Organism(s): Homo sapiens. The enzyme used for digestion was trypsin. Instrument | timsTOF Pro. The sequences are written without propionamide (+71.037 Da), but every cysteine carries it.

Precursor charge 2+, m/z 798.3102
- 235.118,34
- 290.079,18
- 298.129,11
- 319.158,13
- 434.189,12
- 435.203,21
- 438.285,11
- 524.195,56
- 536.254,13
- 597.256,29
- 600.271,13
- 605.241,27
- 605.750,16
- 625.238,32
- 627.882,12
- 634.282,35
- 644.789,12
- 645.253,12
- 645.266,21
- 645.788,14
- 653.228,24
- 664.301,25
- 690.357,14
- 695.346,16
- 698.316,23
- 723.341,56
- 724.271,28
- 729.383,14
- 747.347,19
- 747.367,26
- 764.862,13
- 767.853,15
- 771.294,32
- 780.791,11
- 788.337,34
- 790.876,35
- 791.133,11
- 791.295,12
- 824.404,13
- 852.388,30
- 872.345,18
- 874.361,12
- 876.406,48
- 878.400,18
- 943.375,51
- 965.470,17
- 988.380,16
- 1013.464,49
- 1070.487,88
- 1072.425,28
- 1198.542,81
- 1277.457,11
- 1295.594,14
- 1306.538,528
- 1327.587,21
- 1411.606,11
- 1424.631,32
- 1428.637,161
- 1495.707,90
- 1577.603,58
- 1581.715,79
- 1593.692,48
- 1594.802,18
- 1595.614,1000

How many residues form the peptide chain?
A total of 13 residues.

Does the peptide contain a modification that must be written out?
None to report.

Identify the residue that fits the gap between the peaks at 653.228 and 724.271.
Observed difference: 71.043. Matching residue: alanine (A). Residue mass: 71.037.

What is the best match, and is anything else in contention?
CDPHEATCYDDGK (99%)

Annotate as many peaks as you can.
290.079 is b2, 319.158 is y3, 434.189 is y4, 524.195 is b4, 597.256 is y5, 605.241 is y10++, 625.238 is a5, 645.253 is y11-NH3++, 653.228 is b5, 724.271 is b6, 771.294 is y6, 872.345 is y7, 943.375 is y8, 1072.425 is y9, 1277.457 is b10, 1306.538 is y11, 1595.614 is p

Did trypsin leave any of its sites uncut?
Count: 0.

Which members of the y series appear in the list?
y3, y4, y5, y6, y7, y8, y9, y10 and y11.